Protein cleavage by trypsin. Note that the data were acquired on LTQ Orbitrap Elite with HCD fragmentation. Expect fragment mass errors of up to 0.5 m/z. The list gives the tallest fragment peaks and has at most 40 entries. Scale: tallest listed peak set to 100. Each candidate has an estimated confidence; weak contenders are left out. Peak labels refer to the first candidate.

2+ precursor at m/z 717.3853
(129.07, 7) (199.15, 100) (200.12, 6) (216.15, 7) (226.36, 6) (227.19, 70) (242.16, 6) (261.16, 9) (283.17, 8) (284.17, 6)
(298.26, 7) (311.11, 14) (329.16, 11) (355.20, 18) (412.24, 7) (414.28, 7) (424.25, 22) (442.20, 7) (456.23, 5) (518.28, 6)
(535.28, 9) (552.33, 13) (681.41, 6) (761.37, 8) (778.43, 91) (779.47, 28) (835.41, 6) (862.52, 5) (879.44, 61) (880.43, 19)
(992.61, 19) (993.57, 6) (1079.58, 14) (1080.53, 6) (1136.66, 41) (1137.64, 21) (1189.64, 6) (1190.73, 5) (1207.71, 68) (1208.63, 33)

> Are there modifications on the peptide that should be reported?
None to report.

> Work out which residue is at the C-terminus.
Lysine [K].

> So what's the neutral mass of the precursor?
A neutral mass of 1432.756 Da follows from (m/z − 1.00728) × 2.

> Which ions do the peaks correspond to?
  199.15 a2
  778.43 y6
  227.19 b2
  1207.71 y11
  879.44 y7
  1136.66 y10
  1208.63 y11 M+1
  779.47 y6 M+1
  424.25 y3 or b5-H2O
  1137.64 y10 M+1
  992.61 y8 or b10-H2O
  880.43 y7 M+1
  355.20 b4
  1079.58 y9
  552.33 y4
  261.16 y2
  535.28 y4-NH3
  761.37 y6-NH3
  442.20 b5
  129.07 y1-H2O
  414.28 a5
  298.26 b3
  1189.64 y11-H2O
  681.41 y5
  1080.53 y9 M+1
  1190.73 y11-H2O M+1
  862.52 y7-NH3

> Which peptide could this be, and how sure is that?
LLAGSITPEQYNK
Posterior probability: 99%

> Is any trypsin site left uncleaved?
Zero missed sites.